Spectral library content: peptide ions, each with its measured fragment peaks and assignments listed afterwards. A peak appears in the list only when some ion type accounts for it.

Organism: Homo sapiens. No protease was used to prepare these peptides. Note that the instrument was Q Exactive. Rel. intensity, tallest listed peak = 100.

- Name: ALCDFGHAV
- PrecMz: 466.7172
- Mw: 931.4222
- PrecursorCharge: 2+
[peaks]
1. 72.081 ... 24% <immonium V>
2. 86.096 ... 100% <immonium L/I>
3. 110.071 ... 29% <immonium H>
4. 118.086 ... 8% <y1>
5. 120.080 ... 20% <immonium F>
6. 157.132 ... 68% <a2>
7. 171.112 ... 2% <y2-H2O>
8. 185.127 ... 18% <b2>
9. 195.087 ... 3% <int. GH>
10. 209.102 ... 4% <int. HA>
11. 326.180 ... 5% <y3>
12. 342.154 ... 3% <int. FGH>
13. 383.201 ... 3% <y4>
14. 530.270 ... 3% <y5>
15. 748.298 ... 4% <y7>
$$$$
Confidence: 0.99

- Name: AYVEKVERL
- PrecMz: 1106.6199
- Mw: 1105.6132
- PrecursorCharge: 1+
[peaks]
1. 84.081 ... 38% <immonium K-NH3>
2. 136.076 ... 10% <immonium Y>
3. 207.112 ... 17% <a2>
4. 229.118 ... 24% <int. VE>
5. 235.107 ... 71% <b2>
6. 240.134 ... 70% <int. EK-H2O>
7. 258.144 ... 33% <int. EK>
8. 288.202 ... 100% <y2>
9. 334.176 ... 48% <b3>
10. 339.203 ... 9% <int. VEK-H2O>
11. 357.213 ... 24% <int. VEK>
12. 417.246 ... 11% <y3>
13. 435.222 ... 10% <a4>
14. 463.217 ... 40% <b4>
15. 516.314 ... 10% <y4>
16. 591.315 ... 19% <b5>
17. 627.383 ... 24% <y5-NH3>
18. 644.407 ... 87% <y5>
19. 672.369 ... 32% <b6-H2O>
20. 690.380 ... 69% <b6>
21. 756.422 ... 9% <y6-NH3>
22. 819.424 ... 30% <b7>
23. 947.528 ... 7% <a8>
24. 958.497 ... 12% <b8-NH3>
25. 975.527 ... 31% <b8>
26. 1088.608 ... 8% <precursor-H2O>
27. 1089.595 ... 79% <precursor-NH3>
$$$$
Confidence: 0.99

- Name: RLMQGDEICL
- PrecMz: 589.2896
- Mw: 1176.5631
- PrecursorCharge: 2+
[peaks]
1. 84.045 ... 21% <immonium E-H2O>
2. 86.097 ... 100% <immonium L/I>
3. 101.071 ... 6% <immonium Q>
4. 102.055 ... 13% <immonium E>
5. 132.102 ... 27% <y1>
6. 217.101 ... 5% <y2-H2O>
7. 235.111 ... 25% <y2>
8. 401.231 ... 4% <b3>
9. 529.291 ... 6% <b4>
10. 701.339 ... 25% <b6>
11. 802.388 ... 12% <a7>
12. 830.379 ... 54% <b7>
13. 915.469 ... 8% <a8>
14. 943.465 ... 7% <b8>
15. 1018.477 ... 4% <a9>
16. 1046.475 ... 6% <b9>
$$$$
Confidence: 0.99

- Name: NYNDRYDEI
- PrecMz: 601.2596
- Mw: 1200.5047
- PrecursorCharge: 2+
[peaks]
1. 86.097 ... 71% <immonium L/I>
2. 87.056 ... 20% <a1>
3. 88.040 ... 57% <immonium D>
4. 102.055 ... 27% <immonium E>
5. 132.102 ... 32% <y1>
6. 136.076 ... 100% <immonium Y>
7. 243.134 ... 18% <y2-H2O>
8. 245.076 ... 8% <int. DE>
9. 250.118 ... 88% <a2>
10. 261.088 ... 12% <b2-NH3>
11. 278.113 ... 10% <b2>
12. 695.336 ... 11% <y5>
13. 810.361 ... 12% <y6>
14. 924.405 ... 62% <y7>
15. 941.375 ... 15% <b7>
16. 1070.415 ... 8% <b8>
$$$$
Confidence: 0.99